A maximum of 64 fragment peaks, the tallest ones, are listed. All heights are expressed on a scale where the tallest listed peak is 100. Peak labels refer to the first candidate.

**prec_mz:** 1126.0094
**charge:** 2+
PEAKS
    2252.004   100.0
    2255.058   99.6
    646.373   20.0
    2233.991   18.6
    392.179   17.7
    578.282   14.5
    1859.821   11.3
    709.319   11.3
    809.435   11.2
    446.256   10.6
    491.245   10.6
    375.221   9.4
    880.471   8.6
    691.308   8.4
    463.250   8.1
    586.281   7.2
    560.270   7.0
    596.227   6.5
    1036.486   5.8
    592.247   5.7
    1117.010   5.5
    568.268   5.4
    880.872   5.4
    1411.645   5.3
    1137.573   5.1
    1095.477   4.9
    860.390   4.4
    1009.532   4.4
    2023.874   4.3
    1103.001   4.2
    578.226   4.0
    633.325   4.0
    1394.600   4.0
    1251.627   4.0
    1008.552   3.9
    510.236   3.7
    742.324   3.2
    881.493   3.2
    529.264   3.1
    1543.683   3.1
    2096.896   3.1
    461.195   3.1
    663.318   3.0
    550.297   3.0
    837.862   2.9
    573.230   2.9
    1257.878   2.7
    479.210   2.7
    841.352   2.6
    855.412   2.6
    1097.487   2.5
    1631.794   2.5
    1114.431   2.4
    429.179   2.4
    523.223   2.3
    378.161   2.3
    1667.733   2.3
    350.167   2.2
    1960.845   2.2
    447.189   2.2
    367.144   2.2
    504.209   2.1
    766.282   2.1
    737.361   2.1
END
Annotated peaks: internal YVS 350.17 | y3+ 375.22 | internal DYV 378.16 | b3+ 392.18 | y4+ 446.26 | a4+ 463.25 | b4+ 491.25 | b5-H2O+ 560.27 | b5+ 578.28 | y6+ 646.37 | b6-H2O+ 691.31 | b6+ 709.32 | y7+ 809.44 | y8+ 880.47 | b9+ 1114.43 | y10+ 1137.57 | y12+ 1411.65 | y16+ 1859.82
Leading candidate: LDYVSMMC[+57.0215]NEQAYSIAVEK
Estimated probability: 0.99
PTMs: carbamidomethylation on C8 | Molecular formula: C96H151N23O33S3 | Mass error: +1.6 ppm | Share of listed intensity explained: 31% | Backbone bonds with an ion: 11 of 18 | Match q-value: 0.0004 | Protein: NADH dehydrogenase [ubiquinone] iron-sulfur protein 2, mitochondrial (Ndufs2, Q91WD5) | Location: 139-157 | Organism: Mus musculus | Measured neutral mass: 2250.004 Da | Stretches of unproven order: L1-Y3, C8-N9, E10-Q11, S14-I15, V17-K19

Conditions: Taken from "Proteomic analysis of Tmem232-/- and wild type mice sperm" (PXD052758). The sample was taken from Mus musculus. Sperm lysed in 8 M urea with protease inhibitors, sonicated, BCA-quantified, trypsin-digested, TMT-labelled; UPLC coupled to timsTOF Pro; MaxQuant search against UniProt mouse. Sample conditions: material: sperm from caudal epididymis; time: 8 weeks old; multiplexed genotypes: Tmem232 knockout and wild type. Cleaved with trypsin. Mass spectrometer used: timsTOF Pro. Fragment m/z values are singly charged equivalents where a charge could be assigned, and as recorded otherwise.